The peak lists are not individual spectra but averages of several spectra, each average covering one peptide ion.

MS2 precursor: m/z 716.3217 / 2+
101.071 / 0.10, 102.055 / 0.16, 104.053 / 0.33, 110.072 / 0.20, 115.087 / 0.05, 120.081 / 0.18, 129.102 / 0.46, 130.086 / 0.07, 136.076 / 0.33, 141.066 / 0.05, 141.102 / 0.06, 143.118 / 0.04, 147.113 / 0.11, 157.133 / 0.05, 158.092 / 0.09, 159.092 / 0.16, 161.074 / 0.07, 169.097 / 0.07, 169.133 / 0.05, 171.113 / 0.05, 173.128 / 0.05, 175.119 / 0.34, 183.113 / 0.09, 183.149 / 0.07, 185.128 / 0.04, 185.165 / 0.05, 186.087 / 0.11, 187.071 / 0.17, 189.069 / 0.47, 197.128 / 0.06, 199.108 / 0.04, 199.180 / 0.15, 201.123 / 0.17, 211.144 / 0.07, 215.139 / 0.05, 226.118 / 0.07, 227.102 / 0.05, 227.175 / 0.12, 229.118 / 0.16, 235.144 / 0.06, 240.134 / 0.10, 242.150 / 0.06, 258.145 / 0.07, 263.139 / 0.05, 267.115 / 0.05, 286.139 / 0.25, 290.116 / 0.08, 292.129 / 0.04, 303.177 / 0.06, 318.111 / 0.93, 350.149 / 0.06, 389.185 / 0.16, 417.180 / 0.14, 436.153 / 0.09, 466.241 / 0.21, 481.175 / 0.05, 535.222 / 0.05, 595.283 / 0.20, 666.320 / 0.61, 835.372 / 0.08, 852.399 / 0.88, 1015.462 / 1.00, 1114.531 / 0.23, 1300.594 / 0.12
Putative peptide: MGEVYWAEYQR (prob. 0.99)
Modifications: none; Theoretical neutral mass: 1430.6289 Da; From protein: tRNA threonylcarbamoyladenosine biosynthesis protein TsaB (tsaB, P76256); Protein's organism: Escherichia coli; Order not fixed by the main ion series: none
Labelled peaks:
ion	m/z
y1	175.119
y2	303.177
y3	466.241
y4	595.283
y5	666.320
y6	852.399
y7	1015.462
y8	1114.531
y10	1300.594
b2	189.069
b3	318.111
b4	417.180
y1-NH3	158.092
y6-NH3	835.372
a2	161.074
a3	290.116
a4	389.185
internal-GE	187.071
internal-EV-CO	201.123
internal-EV	229.118
internal-VY-CO	235.144
internal-VY	263.139
internal-GEV	286.139
internal-YQ	292.129
internal-YW	350.149
imm. Q	101.071
imm. E	102.055
imm. M	104.053
imm. Y	136.076
imm. W	159.092

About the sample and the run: The sample is from Escherichia coli. Fragmentation was done with HCD.